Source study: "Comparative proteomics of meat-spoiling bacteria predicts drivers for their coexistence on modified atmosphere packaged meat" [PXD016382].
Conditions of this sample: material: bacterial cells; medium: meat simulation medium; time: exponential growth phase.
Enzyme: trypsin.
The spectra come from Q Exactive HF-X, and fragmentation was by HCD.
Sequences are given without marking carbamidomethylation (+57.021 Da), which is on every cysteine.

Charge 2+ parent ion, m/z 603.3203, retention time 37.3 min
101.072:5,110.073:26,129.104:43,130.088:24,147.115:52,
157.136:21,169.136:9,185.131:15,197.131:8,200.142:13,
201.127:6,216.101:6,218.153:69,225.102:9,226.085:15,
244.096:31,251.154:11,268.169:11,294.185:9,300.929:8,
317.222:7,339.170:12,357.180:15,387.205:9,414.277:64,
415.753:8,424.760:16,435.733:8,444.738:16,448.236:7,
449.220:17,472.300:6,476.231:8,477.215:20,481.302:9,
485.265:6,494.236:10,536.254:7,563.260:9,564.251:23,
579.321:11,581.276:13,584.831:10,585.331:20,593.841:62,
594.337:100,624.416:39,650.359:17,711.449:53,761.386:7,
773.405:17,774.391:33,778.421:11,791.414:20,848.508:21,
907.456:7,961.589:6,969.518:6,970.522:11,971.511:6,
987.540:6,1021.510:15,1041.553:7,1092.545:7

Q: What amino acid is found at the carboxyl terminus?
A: K, that is, lysine.

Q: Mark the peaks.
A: y1 +K at 147.115, y2 +F at 294.185, y5 +GEV at 579.321, y6 +A at 650.359, y7 +Q at 778.421, y8 +E at 907.456, y9 +N at 1021.510, y10 +A at 1092.545, b2 +LA at 185.131, y1-H2O at 129.104, y1-NH3 at 130.088, y7-NH3 at 761.386, a2 at 157.136, imm Q at 101.072

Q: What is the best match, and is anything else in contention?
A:
#1 LANEQAGEVFK	0.99
Looks chimeric with: QDLHSPLPVAK/2 at m/z 602.85, with y2 at 218.153, b2 at 244.096, y3 at 317.222, b3 at 357.180, y4 at 414.277, b5 at 581.276, y6 at 624.416, y7 at 711.449, b7 at 791.414, y8 at 848.508, y9 at 961.589, b9 at 987.540